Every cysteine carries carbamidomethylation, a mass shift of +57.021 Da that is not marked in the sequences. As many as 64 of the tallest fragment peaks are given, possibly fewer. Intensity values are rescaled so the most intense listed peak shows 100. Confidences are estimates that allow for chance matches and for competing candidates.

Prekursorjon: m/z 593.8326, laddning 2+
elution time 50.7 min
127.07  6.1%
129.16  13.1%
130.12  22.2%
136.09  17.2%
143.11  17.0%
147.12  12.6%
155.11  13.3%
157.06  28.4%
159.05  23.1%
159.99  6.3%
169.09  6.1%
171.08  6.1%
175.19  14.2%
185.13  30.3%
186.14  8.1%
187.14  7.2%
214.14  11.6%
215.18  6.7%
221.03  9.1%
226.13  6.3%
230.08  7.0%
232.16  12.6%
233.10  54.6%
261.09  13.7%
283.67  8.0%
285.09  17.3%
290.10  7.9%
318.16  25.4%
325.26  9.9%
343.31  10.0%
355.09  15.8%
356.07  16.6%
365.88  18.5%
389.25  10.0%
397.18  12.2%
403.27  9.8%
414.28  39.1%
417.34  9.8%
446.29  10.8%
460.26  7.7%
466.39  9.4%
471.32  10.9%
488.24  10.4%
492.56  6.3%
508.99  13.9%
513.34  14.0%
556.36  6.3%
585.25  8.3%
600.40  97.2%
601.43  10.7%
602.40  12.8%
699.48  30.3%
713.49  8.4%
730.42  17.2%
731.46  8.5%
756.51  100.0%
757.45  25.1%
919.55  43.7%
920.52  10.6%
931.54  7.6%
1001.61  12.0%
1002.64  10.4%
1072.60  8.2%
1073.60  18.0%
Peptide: LGPYGVSVPAAR (confidence 99%)
Molecular formula: C54H87N15O15 | Bond coverage: 9 of 11 | Source protein: Trehalase (MSMEG_4535, A0R0W9) | Protein positions: 90-101 | Taxon: Mycolicibacterium smegmatis | Precursor neutral mass: 1185.651 Da
Fragment matches:
127.07  6.1% n/a
129.16  13.1% n/a
130.12  22.2% n/a
136.09  17.2% immonium Y
143.11  17.0% a2
147.12  12.6% n/a
155.11  13.3% n/a
157.06  28.4% y1-18
159.05  23.1% n/a
159.99  6.3% n/a
169.09  6.1% n/a
171.08  6.1% b2
175.19  14.2% y1
185.13  30.3% n/a
186.14  8.1% n/a
187.14  7.2% n/a
214.14  11.6% n/a
215.18  6.7% n/a
221.03  9.1% n/a
226.13  6.3% n/a
230.08  7.0% n/a
232.16  12.6% n/a
233.10  54.6% n/a
261.09  13.7% n/a
283.67  8.0% n/a
285.09  17.3% n/a
290.10  7.9% n/a
318.16  25.4% n/a
325.26  9.9% n/a
343.31  10.0% n/a
355.09  15.8% n/a
356.07  16.6% n/a
365.88  18.5% n/a
389.25  10.0% n/a
397.18  12.2% n/a
403.27  9.8% a4
414.28  39.1% y4
417.34  9.8% n/a
446.29  10.8% n/a
460.26  7.7% n/a
466.39  9.4% n/a
471.32  10.9% n/a
488.24  10.4% b5
492.56  6.3% n/a
508.99  13.9% y10(2+)
513.34  14.0% y5
556.36  6.3% n/a
585.25  8.3% n/a
600.40  97.2% y6
601.43  10.7% y6 iso1
602.40  12.8% n/a
699.48  30.3% y7
713.49  8.4% n/a
730.42  17.2% n/a
731.46  8.5% n/a
756.51  100.0% y8
757.45  25.1% y8 iso1
919.55  43.7% y9
920.52  10.6% y9 iso1
931.54  7.6% n/a
1001.61  12.0% n/a
1002.64  10.4% n/a
1072.60  8.2% n/a
1073.60  18.0% y11

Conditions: The analysed material came from Mycolicibacterium smegmatis. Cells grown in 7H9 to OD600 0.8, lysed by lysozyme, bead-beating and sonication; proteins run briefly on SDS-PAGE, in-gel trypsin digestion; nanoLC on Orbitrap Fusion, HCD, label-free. Conditions of this sample: material: whole cells; medium: Middlebrook 7H9; time: mid-exponential phase (OD600 0.8); genotype: wild type. Enzyme used for proteolysis: trypsin. The instrument was Orbitrap Fusion. Fragments were measured at unit resolution, so match them within 0.5 m/z.